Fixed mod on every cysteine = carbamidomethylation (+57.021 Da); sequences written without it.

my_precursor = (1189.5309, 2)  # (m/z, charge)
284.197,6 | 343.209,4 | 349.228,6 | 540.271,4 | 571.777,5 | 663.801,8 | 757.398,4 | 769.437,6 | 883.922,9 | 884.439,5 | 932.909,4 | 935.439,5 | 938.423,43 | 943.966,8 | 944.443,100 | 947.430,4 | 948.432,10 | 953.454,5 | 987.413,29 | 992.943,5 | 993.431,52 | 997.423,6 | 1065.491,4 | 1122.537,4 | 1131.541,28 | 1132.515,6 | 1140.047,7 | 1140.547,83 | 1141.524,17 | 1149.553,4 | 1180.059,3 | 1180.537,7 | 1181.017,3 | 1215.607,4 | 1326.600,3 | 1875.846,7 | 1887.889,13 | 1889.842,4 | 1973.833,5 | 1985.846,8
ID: EAVVDLHADDSR[Label:13C(6)]IS[Phospho]EDETER[Label:13C(6)]
Reliability: 40%
Close rivals: EAVVDLHADDS[Phospho]R[Label:13C(6)]ISEDETER[Label:13C(6)] - 15%; something else - 45%
Ions assigned, taking the likeliest candidate:
284.197,6 (unknown) | 343.209,4 (unknown) | 349.228,6 (unknown) | 540.271,4 (y4) | 571.777,5 (unknown) | 663.801,8 (unknown) | 757.398,4 (unknown) | 769.437,6 (unknown) | 883.922,9 (y15-H3PO4²⁺) | 884.439,5 (unknown) | 932.909,4 (y15²⁺) | 935.439,5 (b17-H3PO4²⁺) | 938.423,43 (unknown) | 943.966,8 (unknown) | 944.443,100 (unknown) | 947.430,4 (unknown) | 948.432,10 (unknown) | 953.454,5 (unknown) | 987.413,29 (unknown) | 992.943,5 (unknown) | 993.431,52 (unknown) | 997.423,6 (unknown) | 1065.491,4 (b10) | 1122.537,4 (unknown) | 1131.541,28 (unknown) | 1132.515,6 (unknown) | 1140.047,7 (unknown) | 1140.547,83 (precursor-H3PO4²⁺) | 1141.524,17 (unknown) | 1149.553,4 (unknown) | 1180.059,3 (unknown) | 1180.537,7 (precursor-H2O²⁺) | 1181.017,3 (precursor-NH3²⁺) | 1215.607,4 (y10-H3PO4) | 1326.600,3 (unknown) | 1875.846,7 (unknown) | 1887.889,13 (unknown) | 1889.842,4 (unknown) | 1973.833,5 (unknown) | 1985.846,8 (unknown)

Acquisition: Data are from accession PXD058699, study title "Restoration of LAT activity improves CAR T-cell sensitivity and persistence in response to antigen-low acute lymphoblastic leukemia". Organism(s): Homo sapiens. Experimental condition: strain: Jurkat (CD22BBz CAR clone) co-incubated with NALM6; material: cells; time: 15 min co-incubation; extract: phosphopeptides (TiO2 and Fe-NTA enrichment); fraction: high pH fraction 6. Proteolytic enzyme: trypsin. Mass spectrometer Q Exactive HF-X, fragmentation HCD.